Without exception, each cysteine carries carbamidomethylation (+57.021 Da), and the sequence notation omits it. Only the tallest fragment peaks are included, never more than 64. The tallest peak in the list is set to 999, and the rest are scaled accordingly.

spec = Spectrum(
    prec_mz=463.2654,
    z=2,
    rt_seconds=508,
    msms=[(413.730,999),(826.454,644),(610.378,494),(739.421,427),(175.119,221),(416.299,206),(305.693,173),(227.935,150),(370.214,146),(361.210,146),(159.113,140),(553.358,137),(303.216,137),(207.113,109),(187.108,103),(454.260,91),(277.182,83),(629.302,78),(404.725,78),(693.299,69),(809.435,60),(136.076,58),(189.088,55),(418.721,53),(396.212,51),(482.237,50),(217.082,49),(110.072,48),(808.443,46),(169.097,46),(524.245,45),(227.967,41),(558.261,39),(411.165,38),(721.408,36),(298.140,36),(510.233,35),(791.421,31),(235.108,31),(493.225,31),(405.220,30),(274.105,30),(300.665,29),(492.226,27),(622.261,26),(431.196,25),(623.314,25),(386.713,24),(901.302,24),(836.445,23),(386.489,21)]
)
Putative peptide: VSEGHLKR
Match probability: 0.99
Other contenders: -
Elemental formula: C39H68N14O12
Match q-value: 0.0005
From protein: Glial fibrillary acidic protein (Gfap, P03995)
Species: Mus musculus
Neutral mass: 924.516 Da
Residues the ladder does not order: none
Marked peaks: 110.072 = immonium H, 159.113 = a2, 169.097 = b2-18, 175.119 = y1, 187.108 = b2, 189.088 = int. SE-28, 217.082 = int. SE, 274.105 = int. SEG, 277.182 = y4^2+, 298.140 = b3-18, 303.216 = y2, 305.693 = y5^2+, 361.210 = y6-18^2+, 370.214 = y6^2+, 404.725 = y7-18^2+, 405.220 = y7-17^2+, 411.165 = int. SEGH, 413.730 = y7^2+, 416.299 = y3, 454.260 = precursor-18^2+, 482.237 = a5, 492.226 = b5-18, 510.233 = b5, 553.358 = y4, 610.378 = y5, 623.314 = b6, 721.408 = y6-18, 739.421 = y6, 808.443 = y7-18, 809.435 = y7-17, 826.454 = y7

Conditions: Species in the dataset: Mus musculus and Heterocephalus glaber. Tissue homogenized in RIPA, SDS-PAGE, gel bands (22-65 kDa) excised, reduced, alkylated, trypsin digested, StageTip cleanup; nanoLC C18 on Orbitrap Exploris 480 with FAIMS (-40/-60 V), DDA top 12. The sample: extract: in-gel tryptic digest. For digestion, trypsin was used. Instrument = Orbitrap Exploris 480; fragmentation = HCD.